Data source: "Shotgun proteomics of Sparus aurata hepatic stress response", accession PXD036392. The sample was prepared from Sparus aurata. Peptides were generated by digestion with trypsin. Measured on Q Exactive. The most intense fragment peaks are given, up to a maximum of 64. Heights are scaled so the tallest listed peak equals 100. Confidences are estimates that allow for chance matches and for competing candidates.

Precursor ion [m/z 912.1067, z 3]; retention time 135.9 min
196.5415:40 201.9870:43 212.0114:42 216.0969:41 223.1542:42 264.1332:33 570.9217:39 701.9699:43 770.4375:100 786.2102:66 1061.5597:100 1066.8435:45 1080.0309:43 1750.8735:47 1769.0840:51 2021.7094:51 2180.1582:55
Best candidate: GSAAIDSAYSVYTSNWGSFPEQAVVK (uncertain)
Peak identities: y(7) = 770.4375; y(10) = 1061.5597; b(3) = 216.0969